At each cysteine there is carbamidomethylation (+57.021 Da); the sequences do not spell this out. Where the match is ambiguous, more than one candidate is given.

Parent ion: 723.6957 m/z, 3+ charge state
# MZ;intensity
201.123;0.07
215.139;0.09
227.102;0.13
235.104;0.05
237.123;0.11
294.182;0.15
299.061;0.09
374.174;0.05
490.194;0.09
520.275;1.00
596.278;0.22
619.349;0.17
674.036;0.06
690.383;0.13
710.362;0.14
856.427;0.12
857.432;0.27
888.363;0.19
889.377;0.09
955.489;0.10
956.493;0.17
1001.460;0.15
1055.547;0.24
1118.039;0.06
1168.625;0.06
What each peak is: y2+ at 294.182; y4+ at 520.275; y5+ at 619.349; y6+ at 690.383; y9+ at 1055.547; y10+ at 1168.625; b2+ at 201.123; b8+ at 888.363; b9+ at 1001.460; internal-IT at 215.139; internal-PE at 227.102; internal-PEF at 374.174
Peptide call: LSDNDTQNIITTYAVPEFK
Match probability: 90%
Runners-up: -
Molecular formula: C96H149N23O34
Mass error: +0.7 ppm
Backbone bonds with an ion: 8 of 18
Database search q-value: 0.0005

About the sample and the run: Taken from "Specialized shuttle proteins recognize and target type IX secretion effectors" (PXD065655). The sample analysed here came from Flavobacterium johnsoniae. Sample details: strain: CJ1827 (streptomycin-resistant derivative of ATCC 17061); material: cell lysate; medium: Casitone Yeast Extract (CYE); extract: anti-GFP co-immunoprecipitation after DSSO cross-linking. The proteins had been digested by trypsin. Instrument = Q Exactive Plus. Fragment peaks have been charge-reduced to 1+ wherever their charge could be determined.